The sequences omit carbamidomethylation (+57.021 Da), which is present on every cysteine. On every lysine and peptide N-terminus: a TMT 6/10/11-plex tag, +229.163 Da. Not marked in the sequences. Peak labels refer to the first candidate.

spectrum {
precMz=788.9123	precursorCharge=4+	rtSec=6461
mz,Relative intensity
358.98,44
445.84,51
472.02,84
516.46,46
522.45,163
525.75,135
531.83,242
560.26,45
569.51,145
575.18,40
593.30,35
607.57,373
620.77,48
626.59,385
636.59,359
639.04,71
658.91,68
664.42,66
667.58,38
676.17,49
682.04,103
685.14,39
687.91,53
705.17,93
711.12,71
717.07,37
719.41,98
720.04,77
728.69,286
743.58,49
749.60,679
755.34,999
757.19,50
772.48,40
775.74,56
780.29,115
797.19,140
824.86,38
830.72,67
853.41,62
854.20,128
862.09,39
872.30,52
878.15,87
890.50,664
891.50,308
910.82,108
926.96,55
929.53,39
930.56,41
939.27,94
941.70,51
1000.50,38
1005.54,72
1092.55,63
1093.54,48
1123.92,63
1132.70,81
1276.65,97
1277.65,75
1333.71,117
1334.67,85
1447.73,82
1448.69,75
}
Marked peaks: y4 (522.45) | y5 (593.30) | y6 (664.42) | y8 (890.50) | y8(2+) (445.84) | y9 (1005.54) | y10 (1092.55) | y12 (1276.65) | y12(2+) (639.04) | y13 (1333.71) | y13(2+) (667.58) | y14 (1447.73) | y18(2+) (941.70) | b4(2+) (472.02) | b7(2+) (636.59) | b8(2+) (685.14) | b9(2+) (728.69) | b10(2+) (797.19) | b12(2+) (910.82) | b12(3+) (607.57) | b13(2+) (939.27) | b13(3+) (626.59) | b17(3+) (755.34) | b21(3+) (878.15) | y8 M+1 (891.50) | y10 M+1 (1093.54) | y12 M+1 (1277.65) | y13 M+1 (1334.67) | y14 M+1 (1448.69)
Proposed peptides:
  EKPELSEPSHLNGPSSDPEAAFLSR | 99%
Mods: only the fixed ones | Calculated monoisotopic mass: 3151.6192 Da | Share of listed intensity explained: 62% | Bond coverage: 14 of 24 | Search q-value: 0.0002 | Protein's organism: Homo sapiens | Residues the ladder does not order: E1-E4, L5-E7, P14-S15, P18-E19, F22-R25

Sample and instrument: The sample is from Homo sapiens. Proteins were subjected to digestion with trypsin. Instrument: Orbitrap Fusion Lumos; fragmentation: CID. Fragment m/z values are accurate only to about 0.5.